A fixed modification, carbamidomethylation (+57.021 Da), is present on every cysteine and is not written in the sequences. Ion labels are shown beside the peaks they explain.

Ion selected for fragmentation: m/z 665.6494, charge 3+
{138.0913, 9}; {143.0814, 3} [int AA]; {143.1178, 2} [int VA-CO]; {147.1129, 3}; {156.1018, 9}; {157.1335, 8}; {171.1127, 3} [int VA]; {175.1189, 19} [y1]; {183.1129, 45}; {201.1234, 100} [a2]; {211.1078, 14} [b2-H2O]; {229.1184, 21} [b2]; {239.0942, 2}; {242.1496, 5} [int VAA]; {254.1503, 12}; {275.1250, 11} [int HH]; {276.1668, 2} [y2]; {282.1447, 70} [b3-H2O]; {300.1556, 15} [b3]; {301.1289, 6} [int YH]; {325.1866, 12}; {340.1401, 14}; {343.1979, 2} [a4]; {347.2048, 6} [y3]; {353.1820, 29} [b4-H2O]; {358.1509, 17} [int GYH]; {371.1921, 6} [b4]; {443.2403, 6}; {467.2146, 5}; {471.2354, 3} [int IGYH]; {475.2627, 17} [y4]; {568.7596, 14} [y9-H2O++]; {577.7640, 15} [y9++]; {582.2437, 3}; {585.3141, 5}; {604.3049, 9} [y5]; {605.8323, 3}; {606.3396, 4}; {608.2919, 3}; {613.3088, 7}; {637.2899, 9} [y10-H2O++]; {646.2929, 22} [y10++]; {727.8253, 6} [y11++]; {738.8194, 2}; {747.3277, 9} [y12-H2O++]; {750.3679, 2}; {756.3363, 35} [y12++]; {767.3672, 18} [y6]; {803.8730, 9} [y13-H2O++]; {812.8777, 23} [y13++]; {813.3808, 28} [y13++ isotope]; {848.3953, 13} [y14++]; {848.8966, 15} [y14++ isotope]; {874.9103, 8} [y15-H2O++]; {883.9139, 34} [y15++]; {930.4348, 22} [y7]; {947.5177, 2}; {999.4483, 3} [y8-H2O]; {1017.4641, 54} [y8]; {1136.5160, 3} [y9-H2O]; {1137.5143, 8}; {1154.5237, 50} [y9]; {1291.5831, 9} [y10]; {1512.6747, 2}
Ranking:
1. EVAAIGYHHSYYEQATR	high, 99%
Modified residues: none | Molecular formula: C89H127N25O28 | Precursor mass error: -0.9 ppm | Bond coverage: 15 of 16 | Source protein: Bisucaberin biosynthesis protein C (bibC, B6EP94) | Location: 553-569 | Protein's organism: Aliivibrio salmonicida | Order not shown by the fragments: E1-V2

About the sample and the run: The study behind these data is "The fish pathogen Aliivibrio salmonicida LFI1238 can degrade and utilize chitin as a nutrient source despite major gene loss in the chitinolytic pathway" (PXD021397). Taxon: Aliivibrio salmonicida LFI1238. Sample details: strain: LFI1238; medium: minimal medium with 1% beta-chitin as sole carbon source; time: mid-exponential phase. The proteins had been digested by trypsin. These are HCD spectra acquired on Q Exactive.